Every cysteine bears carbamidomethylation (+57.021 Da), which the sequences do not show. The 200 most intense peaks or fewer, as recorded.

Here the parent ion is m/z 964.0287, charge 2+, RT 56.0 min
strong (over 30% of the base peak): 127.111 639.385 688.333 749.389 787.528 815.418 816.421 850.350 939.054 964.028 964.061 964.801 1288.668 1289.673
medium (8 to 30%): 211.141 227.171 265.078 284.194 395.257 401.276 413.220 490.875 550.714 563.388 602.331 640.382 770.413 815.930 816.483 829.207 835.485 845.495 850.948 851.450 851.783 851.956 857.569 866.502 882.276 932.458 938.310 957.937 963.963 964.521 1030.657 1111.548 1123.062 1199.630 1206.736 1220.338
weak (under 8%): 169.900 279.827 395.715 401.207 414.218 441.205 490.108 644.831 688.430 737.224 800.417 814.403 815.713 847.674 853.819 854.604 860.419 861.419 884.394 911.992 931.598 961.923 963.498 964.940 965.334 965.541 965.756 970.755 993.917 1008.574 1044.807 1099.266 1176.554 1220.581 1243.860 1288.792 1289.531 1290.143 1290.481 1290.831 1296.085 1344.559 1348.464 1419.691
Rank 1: LLAPLMPFLAEELWQR
How sure: 0.90
Not ruled out: nothing close
PTMs: none | Chemical formula: C92H143N21O22S | Calculated monoisotopic mass: 1926.0437 Da | Precursor mass error: -0.5 ppm | From protein: Valine--tRNA ligase, mitochondrial (VARS2, Q5ST30) | Protein positions: 852-867 | Taxon: Homo sapiens | Measured neutral mass: 1926.043 Da | Order not shown by the fragments: P7-A10, L13-R16
Fragment annotation:
mz,ion
227.171,b2
395.257,b4
413.220,APLM internal
602.331,y4
639.385,b6
644.831,y10++
815.418,y13++
850.948,y14++
851.450,y14++ isotope
851.956,y14++ 2nd isotope
860.419,y6
861.419,y6 isotope
1288.668,y10
1289.673,y10 isotope
1419.691,y11

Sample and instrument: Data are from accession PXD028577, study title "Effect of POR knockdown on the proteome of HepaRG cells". Organism of origin: Homo sapiens. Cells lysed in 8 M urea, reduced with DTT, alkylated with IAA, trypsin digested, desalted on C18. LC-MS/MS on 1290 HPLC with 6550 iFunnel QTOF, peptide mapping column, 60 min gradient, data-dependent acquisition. Recorded for this sample: strain: HepaRG; material: differentiated HepaRG cells; genotype: vector control. Proteolytic enzyme: trypsin. The mass spectrometer was 6550 iFunnel Q-TOF LC/MS.